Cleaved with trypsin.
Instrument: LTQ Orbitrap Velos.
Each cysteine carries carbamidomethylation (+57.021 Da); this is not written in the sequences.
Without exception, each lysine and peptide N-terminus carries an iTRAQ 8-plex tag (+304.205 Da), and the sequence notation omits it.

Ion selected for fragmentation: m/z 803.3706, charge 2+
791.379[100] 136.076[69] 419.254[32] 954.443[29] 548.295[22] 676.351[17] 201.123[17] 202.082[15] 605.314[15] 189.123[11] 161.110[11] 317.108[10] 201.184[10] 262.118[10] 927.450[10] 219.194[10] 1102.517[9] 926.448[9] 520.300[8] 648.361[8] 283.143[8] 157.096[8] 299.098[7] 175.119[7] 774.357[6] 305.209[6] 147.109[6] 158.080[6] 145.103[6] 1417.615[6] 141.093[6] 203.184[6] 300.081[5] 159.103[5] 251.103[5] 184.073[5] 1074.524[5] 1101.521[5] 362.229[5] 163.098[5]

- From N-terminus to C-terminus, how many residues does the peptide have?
  The peptide is 12 residues long.

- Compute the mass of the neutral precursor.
  The m/z less the proton mass (1.00728), all multiplied by 2, is 1604.727 Da.

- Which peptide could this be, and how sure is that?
  NEGADYFNSDIG
Reliability: secure

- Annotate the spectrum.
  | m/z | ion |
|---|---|
| 189.123 | y2 |
| 419.254 | b1 |
| 548.295 | b2 |
| 605.314 | b3 |
| 676.351 | b4 |
| 791.379 | b5 |
| 954.443 | b6 |
| 1101.521 | b7 |
| 1417.615 | b10 |
| 774.357 | b5-NH3 |
| 520.300 | a2 |
| 648.361 | a4 |
| 926.448 | a6 |
| 184.073 | internal-NS-H2O |
| 202.082 | internal-NS |
| 262.118 | internal-FN |
| 299.098 | internal-NSD-H2O |
| 317.108 | internal-NSD |
| 136.076 | imm. Y |
| 305.209 | whole tag |
| 927.450 | a6 M+1 |

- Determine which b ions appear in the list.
  b1, b2, b3, b4, b5, b6, b7 and b10.